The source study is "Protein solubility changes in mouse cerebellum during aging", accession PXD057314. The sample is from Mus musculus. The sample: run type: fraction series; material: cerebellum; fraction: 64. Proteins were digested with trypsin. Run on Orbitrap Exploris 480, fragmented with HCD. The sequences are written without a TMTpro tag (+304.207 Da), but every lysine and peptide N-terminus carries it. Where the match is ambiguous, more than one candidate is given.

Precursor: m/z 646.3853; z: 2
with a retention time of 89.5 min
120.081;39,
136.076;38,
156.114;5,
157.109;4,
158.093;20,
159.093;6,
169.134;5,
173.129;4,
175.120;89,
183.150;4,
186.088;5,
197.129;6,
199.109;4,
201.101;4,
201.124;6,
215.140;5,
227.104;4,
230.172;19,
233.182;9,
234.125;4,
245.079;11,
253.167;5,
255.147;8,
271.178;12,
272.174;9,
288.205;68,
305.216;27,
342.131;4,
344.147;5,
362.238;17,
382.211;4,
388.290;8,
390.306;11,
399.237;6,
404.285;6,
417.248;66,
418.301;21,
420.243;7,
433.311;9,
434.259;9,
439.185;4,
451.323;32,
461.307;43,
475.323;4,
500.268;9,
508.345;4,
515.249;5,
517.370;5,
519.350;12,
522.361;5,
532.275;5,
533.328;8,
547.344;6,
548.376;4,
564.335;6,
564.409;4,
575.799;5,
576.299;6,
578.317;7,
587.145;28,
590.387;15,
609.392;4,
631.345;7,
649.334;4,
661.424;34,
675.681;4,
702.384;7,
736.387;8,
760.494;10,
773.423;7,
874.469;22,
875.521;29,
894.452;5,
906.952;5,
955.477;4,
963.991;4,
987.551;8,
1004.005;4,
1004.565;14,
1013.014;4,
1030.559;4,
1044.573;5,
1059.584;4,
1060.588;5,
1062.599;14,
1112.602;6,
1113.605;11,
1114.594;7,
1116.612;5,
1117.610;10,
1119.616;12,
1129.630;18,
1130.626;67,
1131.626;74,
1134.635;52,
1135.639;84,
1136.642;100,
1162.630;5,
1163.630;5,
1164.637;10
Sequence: LTAAVDELR
Confidence: very high, 99%
Elemental formula: C50[13C]7H99N13[15N]2O18 | Theoretical neutral mass: 1290.7468 Da | Error: +7.1 ppm | Share of listed intensity explained: 33% | From protein: Peroxisomal trans-2-enoyl-CoA reductase (Pecr, Q99MZ7) | Protein positions: 55-63 | Order not shown by the fragments: none
Explained peaks: 175.120 [y1]; 288.205 [y2]; 417.248 [y3]; 532.275 [y4]; 631.345 [y5]; 702.384 [y6]; 773.423 [y7]; 874.469 [y8]; 418.301 [b1]; 519.350 [b2]; 590.387 [b3]; 661.424 [b4]; 760.494 [b5]; 875.521 [b6]; 1004.565 [b7]; 157.109 [y1-H2O]; 158.093 [y1-NH3]; 271.178 [y2-NH3]; 399.237 [y3-H2O]; 515.249 [y4-NH3]; 390.306 [a1]; 344.147 [internal-VDE]; 305.216 [cleaved tag]